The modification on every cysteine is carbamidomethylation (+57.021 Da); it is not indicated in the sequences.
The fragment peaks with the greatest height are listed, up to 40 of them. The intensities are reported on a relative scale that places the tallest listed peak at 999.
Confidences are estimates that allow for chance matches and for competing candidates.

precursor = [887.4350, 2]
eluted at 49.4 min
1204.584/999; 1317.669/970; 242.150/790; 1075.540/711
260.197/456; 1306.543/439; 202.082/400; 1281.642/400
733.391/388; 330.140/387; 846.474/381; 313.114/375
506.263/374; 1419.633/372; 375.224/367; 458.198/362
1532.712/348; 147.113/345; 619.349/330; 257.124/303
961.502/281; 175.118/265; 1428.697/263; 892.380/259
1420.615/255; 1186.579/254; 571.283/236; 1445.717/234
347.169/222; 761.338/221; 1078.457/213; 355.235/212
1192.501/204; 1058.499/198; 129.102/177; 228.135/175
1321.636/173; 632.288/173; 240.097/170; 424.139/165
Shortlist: {"IQILNNWMEAQEER": "99%"}
Modifications: none
Error: +2.2 ppm
Bond coverage: 8 of 13
Explained peaks: y1 (175.118) | b2 (242.150) | b3 (355.235) | y6 (761.338) | y7 (892.380) | y8 (1078.457) | y9 (1192.501) | y10 (1306.543) | y11 (1419.633) | y12 (1532.712)
Apparently also in the isolation window: SNQQLENDLNLMDIK (2+), giving y1 (147.113) | b2 (202.082) | y2 (260.197) | b3 (330.140) | y3 (375.224) | b4 (458.198) | y4 (506.263) | b5 (571.283) | y5 (619.349) | y6 (733.391) | y7 (846.474) | y8 (961.502) | y9 (1075.540) | y10 (1204.584) | y11 (1317.669) | y12 (1445.717)

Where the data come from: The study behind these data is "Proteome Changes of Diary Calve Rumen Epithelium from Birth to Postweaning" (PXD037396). The sample material stems from Bos taurus. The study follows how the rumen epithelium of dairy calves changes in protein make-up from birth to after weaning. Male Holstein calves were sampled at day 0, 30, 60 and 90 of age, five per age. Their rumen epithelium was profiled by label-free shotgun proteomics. Experimental condition: strain: Holstein; material: rumen epithelium. Enzyme: trypsin. These are HCD spectra acquired on Q Exactive HF.